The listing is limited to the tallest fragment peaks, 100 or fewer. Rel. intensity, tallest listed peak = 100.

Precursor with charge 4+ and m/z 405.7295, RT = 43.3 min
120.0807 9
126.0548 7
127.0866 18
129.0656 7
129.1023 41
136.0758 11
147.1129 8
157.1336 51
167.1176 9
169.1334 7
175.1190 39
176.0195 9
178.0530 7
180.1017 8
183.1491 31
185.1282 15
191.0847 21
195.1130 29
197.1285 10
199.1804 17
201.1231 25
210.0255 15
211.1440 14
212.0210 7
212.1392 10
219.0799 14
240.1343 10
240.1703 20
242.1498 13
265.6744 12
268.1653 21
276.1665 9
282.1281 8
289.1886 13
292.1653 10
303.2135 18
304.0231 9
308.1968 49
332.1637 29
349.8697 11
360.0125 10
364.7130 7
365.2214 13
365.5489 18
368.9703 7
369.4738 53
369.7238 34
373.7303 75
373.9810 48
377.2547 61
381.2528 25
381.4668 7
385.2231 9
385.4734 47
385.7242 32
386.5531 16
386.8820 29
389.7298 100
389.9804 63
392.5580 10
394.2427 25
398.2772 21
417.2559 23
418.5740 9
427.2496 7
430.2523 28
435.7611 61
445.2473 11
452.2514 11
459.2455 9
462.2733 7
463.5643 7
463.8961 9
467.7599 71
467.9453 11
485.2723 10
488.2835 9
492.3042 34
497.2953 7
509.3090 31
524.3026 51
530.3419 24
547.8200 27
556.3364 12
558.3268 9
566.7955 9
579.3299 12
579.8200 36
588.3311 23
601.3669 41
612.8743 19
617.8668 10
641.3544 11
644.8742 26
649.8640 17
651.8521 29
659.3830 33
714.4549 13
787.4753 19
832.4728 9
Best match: M[+15.9949]AILQIM[+15.9949]KELNKR (prob. 0.99)
Modified residues: oxidation on M1 and oxidation on M7
Calculated mass: 1618.8899 Da
Error: -0.6 ppm
Intensity explained: 42%
Bonds covered: 12 of 12
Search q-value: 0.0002
Protein's organism: Homo sapiens
Order not fixed by the main ion series: none
Fragment assignments:
175.1190 y1+
303.2135 y2+
417.2559 y3+
530.3419 y4+
265.6744 y4++
659.3830 y5+
787.4753 y6+
394.2427 y6++
467.7599 y7++
524.3026 y8++
349.8697 y8+++
588.3311 y9++
392.5580 y9+++
644.8742 y10++
430.2523 y10+++
467.9453 y11+++
368.9703 y12++++
219.0799 b2+
332.1637 b3+
445.2473 b4+
435.7611 y7-CH4SO++
459.2455 y7-NH3++
492.3042 y8-CH4SO++
556.3364 y9-CH4SO++
579.3299 y9-H2O++
579.8200 y9-NH3++
612.8743 y10-CH4SO++
268.1653 b3-CH4SO+
509.3090 b5-CH4SO+
191.0847 a2+
389.7298 precursor-CH4SO++++
485.2723 KELN internal
389.9804 precursor-CH4SO++++ isotope

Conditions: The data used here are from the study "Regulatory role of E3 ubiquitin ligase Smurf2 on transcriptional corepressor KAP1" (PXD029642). Organism: Homo sapiens. Recorded for this sample: strain: HEK293T; material: cells; genotype: FLAG-KAP1 overexpression. The proteins had been digested by trypsin. Measured on Q Exactive (HCD).